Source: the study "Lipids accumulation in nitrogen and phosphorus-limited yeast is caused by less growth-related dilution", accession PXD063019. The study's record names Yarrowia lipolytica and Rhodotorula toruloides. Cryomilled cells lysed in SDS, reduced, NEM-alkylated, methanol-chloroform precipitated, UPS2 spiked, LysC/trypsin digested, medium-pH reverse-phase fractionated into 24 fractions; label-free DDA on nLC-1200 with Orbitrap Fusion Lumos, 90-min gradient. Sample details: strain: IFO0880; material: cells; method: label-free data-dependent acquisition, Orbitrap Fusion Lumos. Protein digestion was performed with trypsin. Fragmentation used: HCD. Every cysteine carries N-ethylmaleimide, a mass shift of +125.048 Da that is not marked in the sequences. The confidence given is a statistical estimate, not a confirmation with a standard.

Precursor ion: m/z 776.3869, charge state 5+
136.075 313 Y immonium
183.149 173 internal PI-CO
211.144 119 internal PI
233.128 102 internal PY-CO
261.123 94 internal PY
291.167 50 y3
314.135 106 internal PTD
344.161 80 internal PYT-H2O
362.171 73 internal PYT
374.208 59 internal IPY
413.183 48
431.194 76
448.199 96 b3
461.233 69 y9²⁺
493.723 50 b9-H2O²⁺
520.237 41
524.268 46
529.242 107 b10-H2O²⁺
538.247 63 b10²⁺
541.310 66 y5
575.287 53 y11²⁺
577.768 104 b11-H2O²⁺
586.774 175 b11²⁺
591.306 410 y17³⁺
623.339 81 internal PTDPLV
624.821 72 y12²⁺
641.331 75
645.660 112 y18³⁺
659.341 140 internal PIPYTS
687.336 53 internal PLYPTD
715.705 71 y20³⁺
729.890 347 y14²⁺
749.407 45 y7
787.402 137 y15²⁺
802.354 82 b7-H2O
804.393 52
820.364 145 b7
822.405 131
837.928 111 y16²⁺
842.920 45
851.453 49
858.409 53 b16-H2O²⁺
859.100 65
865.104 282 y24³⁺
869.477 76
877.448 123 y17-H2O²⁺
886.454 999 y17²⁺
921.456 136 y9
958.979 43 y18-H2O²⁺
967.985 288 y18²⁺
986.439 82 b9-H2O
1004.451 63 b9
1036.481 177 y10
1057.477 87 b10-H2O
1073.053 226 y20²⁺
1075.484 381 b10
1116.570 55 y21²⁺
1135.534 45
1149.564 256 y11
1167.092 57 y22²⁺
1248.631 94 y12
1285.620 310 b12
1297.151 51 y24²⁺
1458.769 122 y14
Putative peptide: FYHPSSTPSAPIPYTSPLYPTDPLVIDGDAHHLGSK
Certainty: high, 99%
Could also be: none
Precursor mass error: -0.5 ppm
Intensity explained: 91%
Bond coverage: 21 of 35
Precursor neutral mass: 3876.898 Da
Stretches of unproven order: F1-H3, P4-T7, P8-S9, P13-Y14, P17-L18, P23-L24, G28-D29, A30-H31, H32-L33, G34-K36